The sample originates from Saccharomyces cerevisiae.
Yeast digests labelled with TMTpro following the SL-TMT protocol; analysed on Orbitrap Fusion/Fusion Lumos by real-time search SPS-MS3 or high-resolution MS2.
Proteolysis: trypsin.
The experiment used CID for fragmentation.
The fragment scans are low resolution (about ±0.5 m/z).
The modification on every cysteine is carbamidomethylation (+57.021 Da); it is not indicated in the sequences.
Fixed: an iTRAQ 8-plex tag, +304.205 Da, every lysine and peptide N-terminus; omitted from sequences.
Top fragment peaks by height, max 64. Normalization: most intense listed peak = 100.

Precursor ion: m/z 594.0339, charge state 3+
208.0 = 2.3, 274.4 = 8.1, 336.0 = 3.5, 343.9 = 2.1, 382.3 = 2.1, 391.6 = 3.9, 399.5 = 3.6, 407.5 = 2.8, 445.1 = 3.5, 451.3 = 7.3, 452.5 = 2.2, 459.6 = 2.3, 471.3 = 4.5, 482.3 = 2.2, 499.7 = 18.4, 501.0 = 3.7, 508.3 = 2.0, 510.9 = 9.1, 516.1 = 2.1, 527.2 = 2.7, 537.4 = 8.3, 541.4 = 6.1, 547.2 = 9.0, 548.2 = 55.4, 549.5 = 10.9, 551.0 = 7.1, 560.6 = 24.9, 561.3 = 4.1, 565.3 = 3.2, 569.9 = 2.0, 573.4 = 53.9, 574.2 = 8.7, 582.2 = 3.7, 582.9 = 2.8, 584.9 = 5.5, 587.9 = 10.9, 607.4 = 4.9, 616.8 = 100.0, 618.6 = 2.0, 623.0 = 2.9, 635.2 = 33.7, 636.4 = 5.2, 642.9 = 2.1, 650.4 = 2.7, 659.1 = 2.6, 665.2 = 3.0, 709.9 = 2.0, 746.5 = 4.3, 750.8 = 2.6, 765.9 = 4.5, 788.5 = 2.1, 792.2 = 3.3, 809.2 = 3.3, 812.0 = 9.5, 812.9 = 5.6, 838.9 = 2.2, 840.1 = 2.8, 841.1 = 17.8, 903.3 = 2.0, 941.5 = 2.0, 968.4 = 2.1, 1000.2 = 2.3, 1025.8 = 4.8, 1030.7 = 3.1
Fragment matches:
m/z 451.3: y1 +K
m/z 548.2: y2 +P
m/z 635.2: y3 +S
m/z 968.4: y6 +EGF
m/z 541.4: y7++ +L
m/z 941.5: b6
m/z 499.7: b7++ +G
m/z 573.4: b8++ +F
m/z 616.8: b9++ +S
m/z 587.9: precursor-H2O+++
Proposed peptide: IAPILEGFSPK
Certainty: 99%
Mods: only the fixed ones
Theoretical neutral mass: 1779.0756 Da
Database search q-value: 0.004
Measured neutral mass: 1779.080 Da
Residues the ladder does not order: I1-I4